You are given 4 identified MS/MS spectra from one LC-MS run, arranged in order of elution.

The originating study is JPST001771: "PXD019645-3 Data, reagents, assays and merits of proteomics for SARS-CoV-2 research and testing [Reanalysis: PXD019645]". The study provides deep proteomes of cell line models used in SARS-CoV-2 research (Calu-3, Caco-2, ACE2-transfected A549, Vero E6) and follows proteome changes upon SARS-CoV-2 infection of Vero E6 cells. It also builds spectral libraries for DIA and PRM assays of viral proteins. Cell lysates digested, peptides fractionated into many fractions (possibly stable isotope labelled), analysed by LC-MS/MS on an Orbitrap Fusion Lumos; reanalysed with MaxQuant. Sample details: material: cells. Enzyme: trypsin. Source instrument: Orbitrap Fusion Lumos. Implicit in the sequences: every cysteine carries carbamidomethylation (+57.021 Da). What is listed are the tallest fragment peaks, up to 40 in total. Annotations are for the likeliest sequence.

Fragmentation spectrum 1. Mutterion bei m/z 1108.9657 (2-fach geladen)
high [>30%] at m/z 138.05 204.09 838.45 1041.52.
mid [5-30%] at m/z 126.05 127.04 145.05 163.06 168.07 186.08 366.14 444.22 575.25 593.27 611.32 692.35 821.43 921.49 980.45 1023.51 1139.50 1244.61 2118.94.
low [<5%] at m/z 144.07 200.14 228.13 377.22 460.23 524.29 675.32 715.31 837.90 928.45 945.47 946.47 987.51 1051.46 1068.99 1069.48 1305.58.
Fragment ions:
138.05 HexNAc fragment oxonium
144.07 HexNAc fragment oxonium
168.07 HexNAc-2H2O oxonium
186.08 HexNAc-H2O oxonium
200.14 a2
204.09 HexNAc oxonium
228.13 b2
366.14 HexHexNAc oxonium
377.22 y3
444.22 b4-H2O
524.29 y4
593.27 b5
611.32 y5
675.32 b6-NH3
692.35 b6
838.45 Y0
1041.52 Y1
1244.61 Y2
Candidates, best first:
1. N[Glycan:HexNAc2Hex6]ISFMVK (0.90)
Error: -0.3 ppm; Backbone bonds with an ion: 5 of 6; Residues whose order the peaks leave open: N1-I2

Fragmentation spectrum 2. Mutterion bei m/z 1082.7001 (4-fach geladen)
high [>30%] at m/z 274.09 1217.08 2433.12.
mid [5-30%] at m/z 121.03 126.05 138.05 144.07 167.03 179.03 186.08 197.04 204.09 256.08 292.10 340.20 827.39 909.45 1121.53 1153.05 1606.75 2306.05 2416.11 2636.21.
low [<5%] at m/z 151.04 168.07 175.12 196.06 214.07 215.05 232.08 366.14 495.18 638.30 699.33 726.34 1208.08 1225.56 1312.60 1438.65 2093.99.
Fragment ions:
138.05 HexNAc fragment oxonium
144.07 HexNAc fragment oxonium
168.07 HexNAc-2H2O oxonium
175.12 y1
186.08 HexNAc-H2O oxonium
204.09 HexNAc oxonium
274.09 NeuAc-H2O oxonium
292.10 NeuAc oxonium
340.20 int(PNK)
366.14 HexHexNAc oxonium
638.30 y4
699.33 int(PNKEET)
726.34 b7
827.39 b8
909.45 y7
1121.53 y9
1153.05 y20++
1217.08 Y0++
1225.56 b12
1312.60 b13
1438.65 y12
1606.75 y14
2093.99 y18
2433.12 Y0
2636.21 Y1
Candidates, best first:
1. GAPNKEETPATESPDTGLYYHR and O-linked sugar of composition HexNAc2Hex2NeuAc4 (+1894.646 Da), position not fixed by the fragments (0.90)

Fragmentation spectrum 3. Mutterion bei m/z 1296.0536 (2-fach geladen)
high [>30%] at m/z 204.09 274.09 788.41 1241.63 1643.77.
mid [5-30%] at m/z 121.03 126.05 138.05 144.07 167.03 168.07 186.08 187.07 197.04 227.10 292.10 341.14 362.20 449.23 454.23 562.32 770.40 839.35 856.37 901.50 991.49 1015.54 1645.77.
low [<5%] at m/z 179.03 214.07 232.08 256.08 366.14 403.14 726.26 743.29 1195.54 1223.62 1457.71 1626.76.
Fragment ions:
138.05 HexNAc fragment oxonium
144.07 HexNAc fragment oxonium
168.07 HexNAc-2H2O oxonium
186.08 HexNAc-H2O oxonium
187.07 b2
204.09 HexNAc oxonium
227.10 int(PE)
274.09 NeuAc-H2O oxonium
292.10 NeuAc oxonium
341.14 int(PEN)
362.20 y3
366.14 HexHexNAc oxonium
403.14 b4
449.23 y4
454.23 int(PENL)
562.32 y5
726.26 b7-NH3
743.29 b7
770.40 y7-H2O
788.41 y7
839.35 b8-NH3
856.37 b8
901.50 y8
1015.54 y9
1195.54 b11
1223.62 y11-H2O
1241.63 y11
1457.71 y13
1643.77 Y0
Candidates, best first:
1. ADTDPENLPEISSQK and O-linked sugar of composition HexNAc1Hex1NeuAc2 (+947.323 Da), position not fixed by the fragments (0.90)

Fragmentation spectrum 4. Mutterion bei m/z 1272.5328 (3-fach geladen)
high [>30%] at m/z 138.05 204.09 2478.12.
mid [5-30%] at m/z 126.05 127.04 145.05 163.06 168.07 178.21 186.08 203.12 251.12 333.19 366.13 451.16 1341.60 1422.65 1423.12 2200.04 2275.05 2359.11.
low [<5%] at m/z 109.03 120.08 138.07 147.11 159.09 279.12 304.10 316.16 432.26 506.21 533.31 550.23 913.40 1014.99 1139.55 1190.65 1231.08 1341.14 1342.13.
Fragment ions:
120.08 immonium F
138.05 HexNAc fragment oxonium
147.11 y1
159.09 immonium W
168.07 HexNAc-2H2O oxonium
186.08 HexNAc-H2O oxonium
204.09 HexNAc oxonium
251.12 a2
279.12 b2
304.10 int(MGD)
316.16 y2-NH3
333.19 y2
432.26 y3
451.16 b4
533.31 y4
913.40 b16-H2O++
2275.05 Y0
2478.12 Y1
Candidates, best first:
1. FMGDMVSFEEDRIN[Glycan:HexNAc2Hex7]ATVWK (0.90)
Error: +0.8 ppm; Backbone bonds with an ion: 6 of 18; Residues whose order the peaks leave open: F1-M2, G3-D4, M5-A15